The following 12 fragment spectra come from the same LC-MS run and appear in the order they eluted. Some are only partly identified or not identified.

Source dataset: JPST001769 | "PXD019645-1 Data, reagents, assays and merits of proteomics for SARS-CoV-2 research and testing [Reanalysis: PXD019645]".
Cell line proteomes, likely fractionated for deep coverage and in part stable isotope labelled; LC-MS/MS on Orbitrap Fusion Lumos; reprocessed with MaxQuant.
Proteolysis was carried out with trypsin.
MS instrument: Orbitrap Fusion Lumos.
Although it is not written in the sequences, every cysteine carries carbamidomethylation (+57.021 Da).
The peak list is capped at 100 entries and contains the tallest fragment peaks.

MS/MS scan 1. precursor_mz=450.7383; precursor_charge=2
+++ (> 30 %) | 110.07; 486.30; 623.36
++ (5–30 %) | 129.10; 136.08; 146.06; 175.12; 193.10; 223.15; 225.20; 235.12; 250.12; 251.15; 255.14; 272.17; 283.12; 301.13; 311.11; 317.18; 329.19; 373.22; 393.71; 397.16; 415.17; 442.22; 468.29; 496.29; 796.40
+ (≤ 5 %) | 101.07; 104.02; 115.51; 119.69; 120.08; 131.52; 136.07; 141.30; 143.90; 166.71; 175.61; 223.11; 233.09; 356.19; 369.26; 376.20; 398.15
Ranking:
  NYHLTPR - very strong
Fragment ions:
623.36 → y5
486.30 → y4
110.07 → Imm-H
250.12 → a2
136.08 → Imm-Y
373.22 → y3
175.12 → y1
251.15 → internal HL
272.17 → y2
415.17 → b3
255.14 → y2-NH3
393.71 → y6++
223.15 → internal HL-CO
468.29 → y4-H2O
301.13 → internal YH
397.16 → b3-H2O
442.22 → precursor-NH3++

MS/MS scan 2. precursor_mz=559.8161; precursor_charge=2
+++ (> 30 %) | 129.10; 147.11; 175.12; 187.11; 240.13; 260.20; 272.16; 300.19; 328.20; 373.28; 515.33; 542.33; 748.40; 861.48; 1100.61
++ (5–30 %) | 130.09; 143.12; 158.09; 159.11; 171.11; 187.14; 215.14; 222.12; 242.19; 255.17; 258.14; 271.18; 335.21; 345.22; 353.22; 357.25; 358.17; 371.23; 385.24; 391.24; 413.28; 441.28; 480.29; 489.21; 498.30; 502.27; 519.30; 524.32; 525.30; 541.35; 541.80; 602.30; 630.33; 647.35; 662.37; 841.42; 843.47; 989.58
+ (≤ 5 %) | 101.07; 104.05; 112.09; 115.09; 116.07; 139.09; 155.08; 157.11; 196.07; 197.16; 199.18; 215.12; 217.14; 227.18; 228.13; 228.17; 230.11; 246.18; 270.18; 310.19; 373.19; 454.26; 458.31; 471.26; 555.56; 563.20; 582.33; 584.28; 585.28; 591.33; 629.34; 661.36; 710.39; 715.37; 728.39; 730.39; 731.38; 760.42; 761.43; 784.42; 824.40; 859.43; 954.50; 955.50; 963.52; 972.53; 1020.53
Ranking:
  EKLTQQMIK - very strong
Fragment ions:
129.10 → y1-H2O
260.20 → y2
861.48 → y7
748.40 → y6
240.13 → b2-H2O
147.11 → y1
130.09 → y1-NH3
989.58 → y8
647.35 → y5
353.22 → b3-H2O
371.23 → b3
519.30 → y4
242.19 → y2-H2O
358.17 → internal TQQ
391.24 → y3
258.14 → b2
489.21 → internal TQQM
843.47 → y7-H2O
630.33 → y5-NH3
502.27 → y4-NH3
841.42 → b7-H2O
859.43 → b7
471.26 → internal LTQQ
710.39 → b6-H2O
728.39 → b6
104.05 → Imm-M
373.19 → internal QMI
582.33 → b5-H2O
454.26 → b4-H2O
731.38 → y6-NH3
955.50 → b8-NH3
954.50 → b8-H2O
730.39 → y6-H2O
101.07 → Imm-Q

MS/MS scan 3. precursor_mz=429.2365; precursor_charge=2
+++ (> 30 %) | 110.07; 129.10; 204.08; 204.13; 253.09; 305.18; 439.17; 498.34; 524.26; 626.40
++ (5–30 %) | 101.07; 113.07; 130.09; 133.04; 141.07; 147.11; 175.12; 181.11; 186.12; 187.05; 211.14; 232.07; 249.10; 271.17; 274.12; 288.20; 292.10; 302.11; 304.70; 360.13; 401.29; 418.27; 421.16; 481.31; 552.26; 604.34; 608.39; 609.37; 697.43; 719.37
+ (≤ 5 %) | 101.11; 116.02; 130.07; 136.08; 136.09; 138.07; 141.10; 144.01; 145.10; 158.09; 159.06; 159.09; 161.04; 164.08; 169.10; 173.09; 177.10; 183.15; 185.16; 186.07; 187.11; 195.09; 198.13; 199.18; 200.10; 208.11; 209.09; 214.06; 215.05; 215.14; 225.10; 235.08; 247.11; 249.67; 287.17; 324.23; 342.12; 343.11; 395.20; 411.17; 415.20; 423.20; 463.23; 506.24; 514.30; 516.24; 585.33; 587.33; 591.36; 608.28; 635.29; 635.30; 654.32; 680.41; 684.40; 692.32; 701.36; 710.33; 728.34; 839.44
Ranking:
  CAQPLIR - very strong
Fragment ions:
498.34 → y4
204.08 → a2
439.17 → b4-H2O
626.40 → y5
232.07 → b2
609.37 → y5-NH3
697.43 → y6
175.12 → y1
133.04 → a1
552.26 → b5-H2O
101.07 → Imm-Q
271.17 → y2-NH3
360.13 → b3
481.31 → y4-NH3
401.29 → y3
288.20 → y2
214.06 → b2-H2O
249.67 → y4++
680.41 → y6-NH3
324.23 → internal PLI
342.12 → b3-H2O
158.09 → y1-NH3
343.11 → b3-NH3

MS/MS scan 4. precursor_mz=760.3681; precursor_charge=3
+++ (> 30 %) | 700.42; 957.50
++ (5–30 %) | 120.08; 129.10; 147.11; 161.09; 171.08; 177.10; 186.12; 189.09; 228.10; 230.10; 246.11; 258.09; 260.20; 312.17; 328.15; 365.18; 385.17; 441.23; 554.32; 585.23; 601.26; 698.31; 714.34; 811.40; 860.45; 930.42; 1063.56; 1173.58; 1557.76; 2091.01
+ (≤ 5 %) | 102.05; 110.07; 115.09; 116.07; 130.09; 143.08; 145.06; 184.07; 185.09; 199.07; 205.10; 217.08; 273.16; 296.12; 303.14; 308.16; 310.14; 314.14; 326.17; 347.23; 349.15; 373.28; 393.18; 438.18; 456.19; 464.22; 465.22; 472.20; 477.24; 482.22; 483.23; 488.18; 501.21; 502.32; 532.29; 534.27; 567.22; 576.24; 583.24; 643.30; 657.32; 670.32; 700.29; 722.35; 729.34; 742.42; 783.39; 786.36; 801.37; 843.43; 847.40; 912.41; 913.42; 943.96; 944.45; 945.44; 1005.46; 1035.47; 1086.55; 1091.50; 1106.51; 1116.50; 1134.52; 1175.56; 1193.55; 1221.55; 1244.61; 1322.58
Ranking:
  TSGFGSGKPSEASEPCPTELLK - very strong
Fragment ions:
957.50 → y8
700.42 → y6
258.09 → internal PC
161.09 → a2
228.10 → b3-H2O
189.09 → b2
129.10 → y1-H2O
860.45 → y7
441.23 → internal PTEL
186.12 → internal GK
365.18 → a4
698.31 → internal PCPTEL
120.08 → Imm-F
230.10 → internal PC-CO
147.11 → y1
260.20 → y2
2091.01 → y20
171.08 → b2-H2O
385.17 → internal PSEA
328.15 → internal PTE
1557.76 → y14
1173.58 → y10
246.11 → b3
554.32 → internal PTELL
585.23 → internal PCPTE
177.10 → internal GF-CO
1322.58 → b14
102.05 → Imm-E
373.28 → y3
1086.55 → y9
314.14 → internal PSE
502.32 → y4
1106.51 → b12
310.14 → internal PTE-H2O
943.96 → y18++
130.09 → y1-NH3
722.35 → b8
349.15 → internal SGFG
217.08 → internal SE
205.10 → internal GF
1035.47 → b11
199.07 → internal SE-H2O
1244.61 → y11
273.16 → internal SGK
296.12 → internal PSE-H2O
843.43 → y15++
185.09 → internal PS
488.18 → internal CPTE
576.24 → b7-H2O
472.20 → internal PSEAS
393.18 → b4
1193.55 → b13
145.06 → internal SG

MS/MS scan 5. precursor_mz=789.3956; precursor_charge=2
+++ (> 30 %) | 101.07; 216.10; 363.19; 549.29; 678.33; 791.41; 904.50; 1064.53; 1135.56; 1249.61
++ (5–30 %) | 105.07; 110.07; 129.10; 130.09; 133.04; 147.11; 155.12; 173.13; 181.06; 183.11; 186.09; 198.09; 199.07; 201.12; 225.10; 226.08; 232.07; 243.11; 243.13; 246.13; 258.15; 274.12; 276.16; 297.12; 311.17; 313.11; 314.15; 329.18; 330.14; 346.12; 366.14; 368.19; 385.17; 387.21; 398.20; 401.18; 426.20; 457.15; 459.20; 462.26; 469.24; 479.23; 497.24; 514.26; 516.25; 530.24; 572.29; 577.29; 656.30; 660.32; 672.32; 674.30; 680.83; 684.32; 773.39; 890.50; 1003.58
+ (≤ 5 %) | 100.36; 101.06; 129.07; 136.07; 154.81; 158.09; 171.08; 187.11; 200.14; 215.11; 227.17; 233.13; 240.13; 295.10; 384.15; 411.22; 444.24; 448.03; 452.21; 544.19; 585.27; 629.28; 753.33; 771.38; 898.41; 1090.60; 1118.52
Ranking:
  LSQNACILESVSEK - very strong
Fragment ions:
791.41 → y7
1064.53 → y9
549.29 → y5
678.33 → y6
363.19 → y3
1135.56 → y10
904.50 → y8
1249.61 → y11
101.07 → Imm-Q
216.10 → internal SQ
462.26 → y4
147.11 → y1
401.18 → internal SQNA
514.26 → b5
660.32 → y6-H2O
243.11 → internal QN
201.12 → b2
173.13 → a2
246.13 → internal CI-CO
311.17 → b3-H2O
346.12 → internal NAC
129.10 → y1-H2O
680.83 → y12-NH3++
330.14 → internal SQN
276.16 → y2
130.09 → y1-NH3
314.15 → internal QNA
133.04 → Imm-C(cam)
387.21 → y7-H2O++
198.09 → internal SQ-H2O
274.12 → internal CI
183.11 → b2-H2O
258.15 → y2-H2O
497.24 → b5-NH3
186.09 → internal NA
329.18 → b3
459.20 → internal NACI
232.07 → internal AC
243.13 → internal LE
426.20 → b4-NH3
773.39 → y7-H2O
215.11 → internal QN-CO
227.17 → internal IL
444.24 → y4-H2O
187.11 → internal SV
158.09 → internal NA-CO

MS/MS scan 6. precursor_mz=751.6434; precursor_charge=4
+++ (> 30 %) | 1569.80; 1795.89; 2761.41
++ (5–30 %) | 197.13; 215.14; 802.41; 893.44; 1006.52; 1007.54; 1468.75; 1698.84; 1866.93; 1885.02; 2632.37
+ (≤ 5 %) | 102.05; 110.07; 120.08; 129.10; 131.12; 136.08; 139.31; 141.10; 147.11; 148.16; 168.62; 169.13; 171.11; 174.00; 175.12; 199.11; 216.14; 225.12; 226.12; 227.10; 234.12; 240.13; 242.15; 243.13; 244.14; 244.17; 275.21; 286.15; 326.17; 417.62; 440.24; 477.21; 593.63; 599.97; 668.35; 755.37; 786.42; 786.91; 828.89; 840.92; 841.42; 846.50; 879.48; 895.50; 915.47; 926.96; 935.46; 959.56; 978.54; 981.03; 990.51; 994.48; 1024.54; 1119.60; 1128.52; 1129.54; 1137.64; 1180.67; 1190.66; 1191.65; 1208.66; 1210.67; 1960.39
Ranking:
  ELESARPQLLAPETALRPNDGAEELQR - strong
Fragment ions:
1795.89 → y16
2761.41 → y25
1569.80 → y14
1866.93 → y17
2632.37 → y24
1698.84 → y15
215.14 → a2
802.41 → y7
893.44 → b8-H2O
1006.52 → b9-H2O
1468.75 → y13
1024.54 → b9
243.13 → b2
199.11 → internal PE-CO
225.12 → b2-H2O
175.12 → y1
227.10 → internal PE
242.15 → internal QL
990.51 → y18++
102.05 → a1
1128.52 → y10
1191.65 → b11-NH3
1190.66 → b11-H2O
978.54 → b18-NH3++
1119.60 → b10-H2O
1208.66 → b11
841.42 → y15-NH3++
1137.64 → b10
1180.67 → a11
226.12 → internal PQ
840.92 → y15-H2O++
286.15 → y2-NH3

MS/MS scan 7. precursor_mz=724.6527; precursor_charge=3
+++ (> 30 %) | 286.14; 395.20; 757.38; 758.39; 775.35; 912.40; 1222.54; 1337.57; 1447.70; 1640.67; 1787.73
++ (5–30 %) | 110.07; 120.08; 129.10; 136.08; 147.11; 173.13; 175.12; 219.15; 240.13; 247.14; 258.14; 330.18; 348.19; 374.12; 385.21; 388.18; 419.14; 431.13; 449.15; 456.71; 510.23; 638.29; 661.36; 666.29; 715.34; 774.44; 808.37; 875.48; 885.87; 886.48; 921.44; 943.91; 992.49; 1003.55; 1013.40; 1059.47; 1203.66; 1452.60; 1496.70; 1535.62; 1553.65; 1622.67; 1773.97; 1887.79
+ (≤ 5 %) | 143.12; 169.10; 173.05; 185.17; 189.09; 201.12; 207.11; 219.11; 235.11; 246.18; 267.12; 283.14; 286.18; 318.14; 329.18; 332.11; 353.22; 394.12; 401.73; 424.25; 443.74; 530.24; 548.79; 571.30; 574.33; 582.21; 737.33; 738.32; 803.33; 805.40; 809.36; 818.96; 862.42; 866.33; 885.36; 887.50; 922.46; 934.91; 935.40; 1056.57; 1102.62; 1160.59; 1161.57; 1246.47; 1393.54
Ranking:
  DGIVFSTDDYFHHQDGYR - very strong
Fragment ions:
1787.73 → y14
1640.67 → y13
286.14 → b3
775.35 → y6
395.20 → y3
912.40 → y7
1337.57 → y10
1222.54 → y9
638.29 → y5
1059.47 → y8
120.08 → Imm-F
1553.65 → y12
219.15 → internal VF-CO
258.14 → a3
1452.60 → y11
175.12 → y1
110.07 → Imm-H
943.91 → y15++
456.71 → y7++
1622.67 → y13-H2O
136.08 → Imm-Y
247.14 → internal VF
1535.62 → y12-H2O
510.23 → y4
388.18 → y6++
885.87 → y14-H2O++ isotope
385.21 → b4
419.14 → internal STDD
207.11 → internal FS-CO
394.12 → internal DDY
332.11 → internal TDD
934.91 → y15-H2O++
530.24 → y8++
885.36 → y14-H2O++
935.40 → y15-NH3++
235.11 → internal FS
173.05 → b2
189.09 → internal ST

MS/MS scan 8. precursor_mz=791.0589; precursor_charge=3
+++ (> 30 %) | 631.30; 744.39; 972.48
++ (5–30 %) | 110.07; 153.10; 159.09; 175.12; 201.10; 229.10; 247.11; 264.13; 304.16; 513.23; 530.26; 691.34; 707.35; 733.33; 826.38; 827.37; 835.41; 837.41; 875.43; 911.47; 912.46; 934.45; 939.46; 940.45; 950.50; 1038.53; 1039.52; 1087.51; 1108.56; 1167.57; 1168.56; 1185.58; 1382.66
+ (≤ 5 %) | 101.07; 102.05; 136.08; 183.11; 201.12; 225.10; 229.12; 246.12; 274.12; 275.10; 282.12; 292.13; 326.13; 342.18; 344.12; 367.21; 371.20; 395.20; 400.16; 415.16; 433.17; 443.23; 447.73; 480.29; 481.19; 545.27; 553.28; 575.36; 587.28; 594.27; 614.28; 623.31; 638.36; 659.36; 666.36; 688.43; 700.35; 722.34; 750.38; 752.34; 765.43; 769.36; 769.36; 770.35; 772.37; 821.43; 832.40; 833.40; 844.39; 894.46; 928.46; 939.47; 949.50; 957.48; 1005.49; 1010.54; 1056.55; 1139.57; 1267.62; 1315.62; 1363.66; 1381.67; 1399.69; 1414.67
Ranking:
  QYGTISHGIVEVDPMLTPEER - very strong
Fragment ions:
972.48 → y8
744.39 → y6
631.30 → y5
826.38 → b8-H2O
530.26 → y4
875.43 → y7
940.45 → b9-NH3
1167.57 → b11-H2O
1039.52 → b10-NH3
1087.51 → y9
1168.56 → b11-NH3
304.16 → y2
1382.66 → b13-NH3
827.37 → b8-NH3
201.10 → internal PM-CO
1038.53 → b10-H2O
264.13 → a2
229.10 → internal PM
175.12 → y1
1185.58 → b11
513.23 → y4-NH3
691.34 → b13-H2O++
110.07 → Imm-H
912.46 → b17-H2O++
1315.62 → y11
614.28 → y5-NH3
939.47 → b9-H2O
770.35 → b7-NH3
1414.67 → y12
957.48 → b9
229.12 → internal VE
433.17 → b4-NH3
1381.67 → b13-H2O
395.20 → internal ISHG
225.10 → internal SH
201.12 → internal IS
282.12 → internal SHG
342.18 → internal PML
344.12 → internal DPM
101.07 → a1
136.08 → Imm-Y
1399.69 → b13
275.10 → b2-NH3
292.13 → b2
844.39 → b8
700.35 → b13++
545.27 → b5-H2O
274.12 → b2-H2O
1056.55 → b10
769.36 → b7-H2O
183.11 → internal IS-H2O
1267.62 → b12-NH3
102.05 → Imm-E

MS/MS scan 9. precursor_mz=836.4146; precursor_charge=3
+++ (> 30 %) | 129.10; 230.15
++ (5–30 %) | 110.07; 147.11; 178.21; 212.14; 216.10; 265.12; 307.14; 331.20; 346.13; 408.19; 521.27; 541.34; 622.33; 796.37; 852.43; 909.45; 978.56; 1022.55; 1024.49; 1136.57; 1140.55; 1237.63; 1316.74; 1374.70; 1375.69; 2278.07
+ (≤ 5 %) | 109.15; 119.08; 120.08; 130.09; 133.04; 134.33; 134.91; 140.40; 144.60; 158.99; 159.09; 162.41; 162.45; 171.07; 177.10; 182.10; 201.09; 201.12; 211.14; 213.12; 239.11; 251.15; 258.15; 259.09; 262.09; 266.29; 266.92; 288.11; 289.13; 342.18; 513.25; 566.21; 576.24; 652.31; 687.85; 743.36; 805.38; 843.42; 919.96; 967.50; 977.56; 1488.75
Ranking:
  TKTEDMVSQLHTNLLGSMLTCK - very strong
Fragment ions:
129.10 → y1-H2O
230.15 → b2
408.19 → y3
307.14 → y2
2278.07 → y20
796.37 → y7
909.45 → y8
1237.63 → y11
1374.70 → y12
110.07 → Imm-H
346.13 → internal TED
147.11 → y1
212.14 → b2-H2O
1136.57 → y10
521.27 → y4
1022.55 → y9
331.20 → b3
216.10 → internal SQ
1024.49 → y18++
251.15 → internal LH
687.85 → y12++
805.38 → b7
262.09 → internal TC
133.04 → Imm-C(cam)
652.31 → y5
919.96 → b17-NH3++
743.36 → b13++
843.42 → y15-NH3++
213.12 → b2-NH3
258.15 → internal LGS
130.09 → y1-NH3
289.13 → y2-H2O
239.11 → internal HT

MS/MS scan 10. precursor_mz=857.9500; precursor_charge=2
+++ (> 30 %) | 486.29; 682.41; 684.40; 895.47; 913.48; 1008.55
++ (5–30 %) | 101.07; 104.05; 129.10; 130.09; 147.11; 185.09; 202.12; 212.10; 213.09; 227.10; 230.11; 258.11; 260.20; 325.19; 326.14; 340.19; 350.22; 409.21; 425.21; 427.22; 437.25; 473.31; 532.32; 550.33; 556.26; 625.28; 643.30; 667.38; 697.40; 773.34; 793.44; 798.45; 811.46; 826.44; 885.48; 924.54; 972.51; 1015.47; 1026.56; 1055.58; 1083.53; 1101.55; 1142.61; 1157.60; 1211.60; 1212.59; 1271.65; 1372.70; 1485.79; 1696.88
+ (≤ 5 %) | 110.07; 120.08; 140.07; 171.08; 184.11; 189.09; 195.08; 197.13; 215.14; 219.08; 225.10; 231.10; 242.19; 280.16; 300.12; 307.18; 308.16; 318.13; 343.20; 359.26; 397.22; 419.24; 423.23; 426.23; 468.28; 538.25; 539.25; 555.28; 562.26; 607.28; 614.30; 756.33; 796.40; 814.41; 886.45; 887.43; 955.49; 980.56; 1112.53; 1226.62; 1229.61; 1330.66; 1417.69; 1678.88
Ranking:
  QTLTESMLEPVPELK - very strong
Fragment ions:
486.29 → y4
682.41 → y6
260.20 → y2
230.11 → b2
1142.61 → y10
212.10 → b2-H2O
1372.70 → y12
924.54 → y8
340.19 → internal LEP
427.22 → b4-NH3
227.10 → internal EP
147.11 → y1
1271.65 → y11
811.46 → y7
1015.47 → b9-H2O
793.44 → y7-H2O
1055.58 → y9
1212.59 → b11-NH3
325.19 → b3-H2O
104.05 → Imm-M
1485.79 → y13
1211.60 → b11-H2O
213.09 → b2-NH3
129.10 → y1-H2O
643.30 → b6-NH3
773.34 → b7-H2O
202.12 → a2
130.09 → y1-NH3
556.26 → b5-NH3
101.07 → a1
197.13 → internal PV
1229.61 → b11
318.13 → internal TES
343.20 → b3
555.28 → b5-H2O
300.12 → internal TES-H2O
468.28 → y4-H2O
426.23 → b4-H2O
242.19 → y2-H2O
215.14 → internal TL
219.08 → internal SM
231.10 → internal TE
423.23 → internal EPVP
1112.53 → b10-H2O

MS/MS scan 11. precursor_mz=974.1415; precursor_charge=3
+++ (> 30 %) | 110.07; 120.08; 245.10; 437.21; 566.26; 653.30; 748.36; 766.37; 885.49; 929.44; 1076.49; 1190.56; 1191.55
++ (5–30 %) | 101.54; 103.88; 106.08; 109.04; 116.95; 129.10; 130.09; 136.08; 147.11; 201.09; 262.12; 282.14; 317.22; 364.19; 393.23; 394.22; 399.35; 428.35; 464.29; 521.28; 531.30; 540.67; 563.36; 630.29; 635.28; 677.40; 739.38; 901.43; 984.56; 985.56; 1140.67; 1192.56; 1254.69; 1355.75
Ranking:
  [Acetyl]-ASVHESLYFNPM[Oxidation]MTNGVVHANVFGIK - weak
  [Acetyl]-ASVHESLYFNPMM[Oxidation]TNGVVHANVFGIK - weak
The site of the modification is ambiguous.
Fragment ions, taking the likeliest candidate:
929.44 → b8
110.07 → Imm-H
766.37 → b7
748.36 → b7-H2O
885.49 → y8
437.21 → b4
653.30 → b6
1076.49 → b9
566.26 → b5
245.10 → internal PM[Oxidation]
120.08 → Imm-F
1190.56 → b10
262.12 → internal FN
147.11 → y1
635.28 → b6-H2O
136.08 → Imm-Y
464.29 → y4
1355.75 → y13
282.14 → b3-H2O
1254.69 → y12
677.40 → y6
317.22 → y3
1140.67 → y11
984.56 → y9
201.09 → b2
563.36 → y5
130.09 → y1-NH3
129.10 → y1-H2O

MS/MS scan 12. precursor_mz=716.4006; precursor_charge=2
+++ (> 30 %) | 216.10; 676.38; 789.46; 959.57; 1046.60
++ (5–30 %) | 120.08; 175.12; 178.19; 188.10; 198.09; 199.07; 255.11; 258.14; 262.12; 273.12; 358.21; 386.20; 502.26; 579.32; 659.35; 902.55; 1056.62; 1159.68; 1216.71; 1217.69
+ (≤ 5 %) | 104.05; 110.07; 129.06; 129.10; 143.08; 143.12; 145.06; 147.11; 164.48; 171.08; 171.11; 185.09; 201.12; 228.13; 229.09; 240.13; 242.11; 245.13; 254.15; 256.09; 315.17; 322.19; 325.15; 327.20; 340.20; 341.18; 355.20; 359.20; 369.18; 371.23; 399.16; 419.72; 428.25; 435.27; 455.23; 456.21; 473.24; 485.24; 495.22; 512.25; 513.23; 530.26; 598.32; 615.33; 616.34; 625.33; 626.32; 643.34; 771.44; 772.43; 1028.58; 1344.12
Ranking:
  NTGISGILPGSLFR - very strong
Fragment ions:
1046.60 → y10
676.38 → y6
216.10 → b2
789.46 → y7
959.57 → y9
273.12 → b3
1216.71 → y12
255.11 → b3-H2O
902.55 → y8
1159.68 → y11
188.10 → a2
659.35 → y6-NH3
175.12 → y1
258.14 → internal GIS
198.09 → b2-H2O
358.21 → a4
120.08 → Imm-F
199.07 → b2-NH3
386.20 → b4
513.23 → b6-NH3
626.32 → b7-NH3
1028.58 → y10-H2O
322.19 → y2
512.25 → b6-H2O
256.09 → b3-NH3
772.43 → y7-NH3
455.23 → b5-H2O
143.12 → internal GI-CO
473.24 → b5
315.17 → internal GISG
625.33 → b7-H2O
201.12 → internal IS
355.20 → internal LPGS
530.26 → b6
643.34 → b7
369.18 → b4-NH3
171.11 → internal GI
456.21 → b5-NH3
242.11 → internal PGS
240.13 → internal GIS-H2O
435.27 → y3
145.06 → internal SG